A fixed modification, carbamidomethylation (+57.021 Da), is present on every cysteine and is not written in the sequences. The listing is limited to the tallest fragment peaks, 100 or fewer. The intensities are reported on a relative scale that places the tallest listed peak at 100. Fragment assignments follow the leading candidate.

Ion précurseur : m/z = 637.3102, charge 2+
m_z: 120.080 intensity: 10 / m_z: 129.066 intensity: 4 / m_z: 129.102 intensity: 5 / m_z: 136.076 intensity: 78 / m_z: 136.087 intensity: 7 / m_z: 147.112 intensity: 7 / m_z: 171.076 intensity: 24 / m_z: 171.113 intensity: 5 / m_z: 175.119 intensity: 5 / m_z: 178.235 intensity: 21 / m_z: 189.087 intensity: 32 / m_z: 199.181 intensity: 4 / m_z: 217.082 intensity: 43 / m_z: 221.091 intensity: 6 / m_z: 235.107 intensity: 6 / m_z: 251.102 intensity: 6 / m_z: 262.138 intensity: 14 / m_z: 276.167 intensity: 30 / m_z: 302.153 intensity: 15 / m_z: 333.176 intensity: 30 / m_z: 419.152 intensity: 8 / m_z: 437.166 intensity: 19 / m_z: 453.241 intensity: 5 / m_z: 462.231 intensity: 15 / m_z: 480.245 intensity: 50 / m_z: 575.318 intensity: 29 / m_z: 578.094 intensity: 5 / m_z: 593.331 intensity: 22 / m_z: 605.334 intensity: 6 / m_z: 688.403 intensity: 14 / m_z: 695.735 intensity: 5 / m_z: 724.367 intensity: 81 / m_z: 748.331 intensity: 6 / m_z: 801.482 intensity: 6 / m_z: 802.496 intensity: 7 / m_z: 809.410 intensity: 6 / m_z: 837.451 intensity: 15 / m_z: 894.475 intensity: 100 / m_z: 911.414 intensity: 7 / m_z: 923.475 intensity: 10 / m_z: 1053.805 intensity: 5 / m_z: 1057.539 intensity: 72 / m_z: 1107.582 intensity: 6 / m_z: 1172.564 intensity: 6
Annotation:
m/z 147.112: y1 +K
m/z 262.138: y2 +D
m/z 333.176: y3 +A
m/z 480.245: y4 +F
m/z 593.331: y5 +I
m/z 724.367: y6 +M
m/z 837.451: y7 +I
m/z 894.475: y8 +G
m/z 1057.539: y9 +Y
m/z 1172.564: y10 +D
m/z 217.082: b2 +TD
m/z 437.166: b4 +YG
m/z 129.102: y1-H2O
m/z 462.231: y4-H2O
m/z 575.318: y5-H2O
m/z 419.152: b4-H2O
m/z 189.087: a2
m/z 171.113: internal GI
m/z 221.091: internal YG
m/z 302.153: internal GIM
m/z 120.080: imm F
m/z 136.076: imm Y
Candidate: TDYGIMIFADK
Estimated confidence: 99%
Other contenders: n/a
Modified residues: none
Formula: C58H88N12O18S
Monoisotopic mass: 1272.6060 Da
Error: -0.1 ppm
Cleavages seen: 10 of 10
Residues the ladder does not order: none

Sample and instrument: The study's record names Spodoptera frugiperda and Trichoplusia ni. Sample conditions: strain: High Five; material: cells; extract: tryptic peptides, high pH reversed-phase prefractionated; method: MaxQuant Andromeda peak list, HCD FTMS. Protease for the digest: trypsin. Note that fragments of known charge are reported as if singly charged.